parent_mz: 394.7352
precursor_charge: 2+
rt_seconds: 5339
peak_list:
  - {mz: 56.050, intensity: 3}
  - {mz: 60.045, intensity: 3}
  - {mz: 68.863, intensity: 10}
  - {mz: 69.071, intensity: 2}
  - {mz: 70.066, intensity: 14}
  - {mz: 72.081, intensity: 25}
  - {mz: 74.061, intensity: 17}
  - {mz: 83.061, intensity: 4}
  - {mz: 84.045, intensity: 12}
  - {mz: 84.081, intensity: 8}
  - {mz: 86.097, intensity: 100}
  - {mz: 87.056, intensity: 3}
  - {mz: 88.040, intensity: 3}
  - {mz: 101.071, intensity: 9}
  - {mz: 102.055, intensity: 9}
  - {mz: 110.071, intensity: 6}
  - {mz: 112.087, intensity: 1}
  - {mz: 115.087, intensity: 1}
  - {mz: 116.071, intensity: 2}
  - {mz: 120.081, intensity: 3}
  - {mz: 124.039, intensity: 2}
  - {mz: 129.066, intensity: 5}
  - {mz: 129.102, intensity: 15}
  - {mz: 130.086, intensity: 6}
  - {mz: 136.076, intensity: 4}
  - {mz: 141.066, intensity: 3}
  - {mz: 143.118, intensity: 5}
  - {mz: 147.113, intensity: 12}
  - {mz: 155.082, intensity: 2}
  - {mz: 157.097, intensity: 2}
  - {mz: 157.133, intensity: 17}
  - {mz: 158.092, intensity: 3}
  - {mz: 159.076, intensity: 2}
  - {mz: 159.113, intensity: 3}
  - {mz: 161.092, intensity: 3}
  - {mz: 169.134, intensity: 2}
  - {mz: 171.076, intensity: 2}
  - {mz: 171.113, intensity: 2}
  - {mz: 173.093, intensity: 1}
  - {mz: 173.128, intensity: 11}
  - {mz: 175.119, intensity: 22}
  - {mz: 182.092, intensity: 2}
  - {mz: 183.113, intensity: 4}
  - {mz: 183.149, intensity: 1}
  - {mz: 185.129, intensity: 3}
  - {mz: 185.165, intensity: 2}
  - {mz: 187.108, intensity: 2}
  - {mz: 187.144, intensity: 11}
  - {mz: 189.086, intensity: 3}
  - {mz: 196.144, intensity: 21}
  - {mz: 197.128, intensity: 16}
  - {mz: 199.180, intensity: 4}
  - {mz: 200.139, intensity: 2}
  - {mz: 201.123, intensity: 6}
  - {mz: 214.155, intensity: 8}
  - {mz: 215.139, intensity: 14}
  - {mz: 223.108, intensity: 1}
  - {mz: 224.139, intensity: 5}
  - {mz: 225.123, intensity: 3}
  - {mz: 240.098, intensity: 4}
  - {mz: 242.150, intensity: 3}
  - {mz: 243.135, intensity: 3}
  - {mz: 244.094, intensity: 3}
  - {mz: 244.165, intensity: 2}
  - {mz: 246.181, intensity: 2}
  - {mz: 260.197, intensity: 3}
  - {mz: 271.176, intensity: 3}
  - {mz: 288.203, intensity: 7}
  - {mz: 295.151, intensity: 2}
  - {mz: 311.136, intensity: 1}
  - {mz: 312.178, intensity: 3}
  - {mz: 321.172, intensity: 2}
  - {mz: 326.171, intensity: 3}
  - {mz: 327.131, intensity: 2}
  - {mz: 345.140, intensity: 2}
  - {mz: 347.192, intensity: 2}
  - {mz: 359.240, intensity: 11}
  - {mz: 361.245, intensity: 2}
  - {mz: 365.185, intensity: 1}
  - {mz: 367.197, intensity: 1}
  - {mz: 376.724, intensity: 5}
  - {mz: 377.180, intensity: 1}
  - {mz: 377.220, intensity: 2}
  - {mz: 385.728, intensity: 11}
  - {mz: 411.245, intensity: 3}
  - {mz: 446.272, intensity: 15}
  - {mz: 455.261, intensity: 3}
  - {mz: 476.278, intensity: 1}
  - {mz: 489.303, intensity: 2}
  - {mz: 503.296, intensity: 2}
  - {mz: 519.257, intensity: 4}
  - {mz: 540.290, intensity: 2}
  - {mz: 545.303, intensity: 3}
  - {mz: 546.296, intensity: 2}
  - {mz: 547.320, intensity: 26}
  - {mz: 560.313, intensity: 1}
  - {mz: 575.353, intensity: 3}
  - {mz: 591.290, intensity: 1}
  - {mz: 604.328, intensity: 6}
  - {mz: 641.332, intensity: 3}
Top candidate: QLTSAIR (prob. 99%)
Modifications: none
Elemental formula: C33H61N11O11
Intensity explained: 42%
Cleavages seen: 5 of 6
Precursor neutral mass: 787.456 Da
Residues whose order the peaks leave open: Q1-L2
Annotated peaks:
mz,ion
60.045,Imm-S
74.061,Imm-T
84.045,Imm-Q-NH3
86.097,Imm-L/I
101.071,a1
112.087,Imm-R-NH3
158.092,y1-NH3
175.119,y1
214.155,a2
224.139,b2-H2O
225.123,b2-NH3
242.150,b2
271.176,y2-NH3
288.203,y2
326.171,b3-NH3
359.240,y3
385.728,precursor-H2O++
446.272,y4
547.320,y5

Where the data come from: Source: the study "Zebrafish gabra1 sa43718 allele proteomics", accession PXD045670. The biological material was derived from Danio rerio. Sample conditions: material: whole brain homogenate. Digestion enzyme: trypsin. Spectra were acquired on Q Exactive.